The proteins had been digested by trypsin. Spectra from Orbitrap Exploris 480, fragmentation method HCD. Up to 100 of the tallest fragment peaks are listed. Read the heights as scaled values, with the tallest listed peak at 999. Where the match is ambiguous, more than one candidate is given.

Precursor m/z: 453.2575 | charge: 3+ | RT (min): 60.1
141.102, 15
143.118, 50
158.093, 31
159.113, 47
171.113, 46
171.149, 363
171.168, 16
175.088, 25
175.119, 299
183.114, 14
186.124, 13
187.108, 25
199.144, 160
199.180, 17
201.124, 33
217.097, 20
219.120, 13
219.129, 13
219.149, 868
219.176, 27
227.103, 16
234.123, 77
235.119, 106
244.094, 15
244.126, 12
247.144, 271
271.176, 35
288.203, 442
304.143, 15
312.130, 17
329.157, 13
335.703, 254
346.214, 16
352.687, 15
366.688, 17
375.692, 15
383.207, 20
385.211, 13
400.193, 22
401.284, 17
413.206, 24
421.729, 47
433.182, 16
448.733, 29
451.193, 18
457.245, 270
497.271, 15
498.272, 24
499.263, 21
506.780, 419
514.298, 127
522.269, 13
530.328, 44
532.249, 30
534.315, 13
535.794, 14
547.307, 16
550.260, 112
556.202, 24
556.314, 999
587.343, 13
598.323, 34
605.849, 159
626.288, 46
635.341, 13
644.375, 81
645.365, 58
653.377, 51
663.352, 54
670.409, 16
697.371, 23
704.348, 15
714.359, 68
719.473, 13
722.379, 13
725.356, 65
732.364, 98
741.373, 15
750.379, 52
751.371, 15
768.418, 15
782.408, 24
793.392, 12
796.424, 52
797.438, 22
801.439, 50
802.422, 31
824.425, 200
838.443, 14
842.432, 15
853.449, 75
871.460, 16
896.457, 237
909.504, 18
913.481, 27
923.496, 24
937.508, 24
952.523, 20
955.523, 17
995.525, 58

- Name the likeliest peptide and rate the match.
  FVVVAGDRPEIR
Confidence: 0.99
Other possibilities: none found

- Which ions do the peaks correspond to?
  556.314 (y10++) | 219.149 (a2) | 288.203 (y2) | 506.780 (y9++) | 171.149 (int(VV-CO)) | 175.119 (y1) | 247.144 (b2) | 457.245 (y8++) | 335.703 (y5++) | 896.457 (y8-NH3) | 199.144 (int(VV)) | 605.849 (y11++) | 514.298 (y4) | 995.525 (y9-NH3) | 653.377 (y5-NH3) | 143.118 (int(VA-CO)) | 421.729 (y7++) | 171.113 (int(VA)) | 271.176 (y2-NH3) | 158.093 (y1-NH3) | 448.733 (y8-NH3++) | 913.481 (y8) | 498.272 (y9-NH3++) | 400.193 (int(AGDR)) | 227.103 (int(PE)) | 547.307 (y10-H2O++) | 346.214 (b3) | 244.094 (int(AGD)) | 497.271 (y4-NH3) | 329.157 (int(GDR))